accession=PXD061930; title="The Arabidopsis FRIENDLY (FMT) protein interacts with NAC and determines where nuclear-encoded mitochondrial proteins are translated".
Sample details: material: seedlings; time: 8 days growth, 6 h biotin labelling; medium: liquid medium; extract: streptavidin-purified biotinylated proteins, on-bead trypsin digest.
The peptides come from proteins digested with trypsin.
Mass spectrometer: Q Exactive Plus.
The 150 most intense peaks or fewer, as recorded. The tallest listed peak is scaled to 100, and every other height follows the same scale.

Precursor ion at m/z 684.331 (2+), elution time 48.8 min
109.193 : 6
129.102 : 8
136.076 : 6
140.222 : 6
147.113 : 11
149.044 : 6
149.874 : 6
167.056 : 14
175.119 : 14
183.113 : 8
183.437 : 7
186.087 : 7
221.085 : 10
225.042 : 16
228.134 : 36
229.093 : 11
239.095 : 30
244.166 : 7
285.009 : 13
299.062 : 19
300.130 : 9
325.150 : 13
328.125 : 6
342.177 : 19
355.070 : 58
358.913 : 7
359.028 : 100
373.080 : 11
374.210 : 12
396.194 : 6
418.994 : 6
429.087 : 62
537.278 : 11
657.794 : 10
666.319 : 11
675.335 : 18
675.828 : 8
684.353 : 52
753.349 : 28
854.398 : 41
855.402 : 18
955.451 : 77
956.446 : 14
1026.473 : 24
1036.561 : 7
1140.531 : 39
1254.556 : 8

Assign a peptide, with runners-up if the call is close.
INNATTSEQSFR
Probability correct: 0.99

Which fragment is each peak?
m/z 175.119: y1
m/z 537.278: y4
m/z 666.319: y5
m/z 753.349: y6
m/z 854.398: y7
m/z 955.451: y8
m/z 1026.473: y9
m/z 1140.531: y10
m/z 1254.556: y11
m/z 228.134: b2
m/z 342.177: b3
m/z 325.150: b3-17
m/z 186.087: int(NA)
m/z 229.093: int(NN)
m/z 300.130: int(NNA)
m/z 855.402: y7 isotope
m/z 956.446: y8 isotope

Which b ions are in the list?
b2 and b3.

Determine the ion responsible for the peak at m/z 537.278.
Peak m/z 537.278 -> y4: the last 4 residues (QSFR), charge 1+.

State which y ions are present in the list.
y1, y4, y5, y6, y7, y8, y9, y10 and y11.